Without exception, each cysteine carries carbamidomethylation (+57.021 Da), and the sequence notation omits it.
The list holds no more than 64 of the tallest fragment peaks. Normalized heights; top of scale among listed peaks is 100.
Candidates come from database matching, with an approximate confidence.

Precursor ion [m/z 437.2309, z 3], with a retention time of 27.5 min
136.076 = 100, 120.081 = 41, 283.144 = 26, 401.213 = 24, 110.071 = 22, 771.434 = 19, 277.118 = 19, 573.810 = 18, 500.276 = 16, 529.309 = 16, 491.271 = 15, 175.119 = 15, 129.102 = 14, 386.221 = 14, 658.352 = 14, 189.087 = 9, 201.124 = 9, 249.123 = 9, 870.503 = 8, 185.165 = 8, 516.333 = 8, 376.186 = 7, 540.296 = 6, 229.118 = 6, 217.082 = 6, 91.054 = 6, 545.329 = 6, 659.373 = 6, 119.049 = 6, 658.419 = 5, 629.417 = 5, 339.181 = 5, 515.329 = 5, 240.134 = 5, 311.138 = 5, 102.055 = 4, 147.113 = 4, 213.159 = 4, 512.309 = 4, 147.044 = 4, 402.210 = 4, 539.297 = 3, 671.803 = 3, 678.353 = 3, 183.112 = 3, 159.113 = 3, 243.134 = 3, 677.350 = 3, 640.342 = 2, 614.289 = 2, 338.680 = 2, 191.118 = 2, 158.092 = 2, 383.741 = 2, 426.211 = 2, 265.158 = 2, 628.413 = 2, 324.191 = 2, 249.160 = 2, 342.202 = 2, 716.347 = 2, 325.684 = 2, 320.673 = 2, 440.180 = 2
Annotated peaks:
175.119	y1
401.213	y3
529.309	y4
265.158	y4^2
658.352	y5
771.434	y6
386.221	y6^2
870.503	y7
500.276	y8^2
573.810	y9^2
311.138	b2
440.180	b3
158.092	y1-17
640.342	y5-18
320.673	y5-18^2
491.271	y8-18^2
283.144	a2
185.165	internal VL-28
201.124	internal EV-28
213.159	internal VL
229.118	internal EV
243.134	internal LE
249.123	internal FE-28
277.118	internal FE
324.191	internal EVL-18
342.202	internal EVL
376.186	internal FEV
102.055	immonium E
120.081	immonium F
136.076	immonium Y
Proposed sequence: YFEVLEKPER, probability 99%
PTMs: none
Theoretical neutral mass: 1308.6714 Da
Share of listed intensity explained: 71%
Bond coverage: 8 of 9
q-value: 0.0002
Neutral mass: 1308.671 Da
Order not shown by the fragments: P8-E9

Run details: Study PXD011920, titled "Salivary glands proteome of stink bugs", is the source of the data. Experimental condition: material: salivary glands (mature females); extract: soluble protein, trypsin digest. The enzyme used for digestion was trypsin. The experiment used Q Exactive Plus as its mass spectrometer.